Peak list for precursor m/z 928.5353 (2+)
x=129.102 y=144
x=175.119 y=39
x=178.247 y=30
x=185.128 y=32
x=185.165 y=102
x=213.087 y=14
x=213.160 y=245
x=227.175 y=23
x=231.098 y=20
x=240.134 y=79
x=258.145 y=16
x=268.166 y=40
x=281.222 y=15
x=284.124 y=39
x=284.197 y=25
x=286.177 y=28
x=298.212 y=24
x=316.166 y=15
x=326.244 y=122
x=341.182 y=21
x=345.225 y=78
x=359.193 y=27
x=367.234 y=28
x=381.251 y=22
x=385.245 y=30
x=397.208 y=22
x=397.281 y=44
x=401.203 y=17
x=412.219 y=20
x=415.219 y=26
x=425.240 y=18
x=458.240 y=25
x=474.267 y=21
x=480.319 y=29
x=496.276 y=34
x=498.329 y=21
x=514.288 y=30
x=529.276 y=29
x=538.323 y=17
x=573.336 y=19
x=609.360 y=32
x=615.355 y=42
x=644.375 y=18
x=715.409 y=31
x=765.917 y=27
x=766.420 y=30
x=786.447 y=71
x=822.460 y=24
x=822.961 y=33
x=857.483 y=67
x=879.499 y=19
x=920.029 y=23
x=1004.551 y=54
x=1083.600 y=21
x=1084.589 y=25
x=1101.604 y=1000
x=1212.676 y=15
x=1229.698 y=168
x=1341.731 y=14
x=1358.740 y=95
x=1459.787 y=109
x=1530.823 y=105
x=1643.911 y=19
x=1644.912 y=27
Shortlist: {"VLIATEKPFAAAAVEGIR": "99%"}
Calculated monoisotopic mass: 1855.0567 Da; Precursor error: -0.4 ppm; Intensity explained: 85%; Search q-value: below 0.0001
Fragment ions: y11 1101.604, b2 213.160, y12 1229.698, b3 326.244, y14 1459.787, y15 1530.823, a2 185.165, y13 1358.740, int. EK-H2O 240.134, y3 345.225, y8 786.447, y9 857.483, y10 1004.551, b4 397.281, y12++ 615.355, int. IAT-H2O 268.166, y1 175.119, y16++ 13C 822.961, int. IA 185.128, b6-H2O 609.360, y7 715.409, y15++ 13C 766.420, int. PFAAAA 529.276, b5-H2O 480.319, int. IAT 286.177, y15++ 765.917, int. TEK 359.193, y16 13C 1644.912, int. IATE 415.219, int. PFAAA 458.240, y16++ 822.460, int. LIA 298.212, int. LI 227.175, p-NH3++ 920.029, b5 498.329, int. TEK-H2O 341.182, y4 474.267, y11-H2O 1083.600, int. TE 231.098, y16 1643.911, y5 573.336, y6 644.375, int. EK 258.145, int. PFA 316.166, int. TE-H2O 213.087

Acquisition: The specimen is from Prevotella intermedia ATCC 25611 = DSM 20706. Cleavage enzyme: trypsin. Spectra from Orbitrap Fusion Lumos.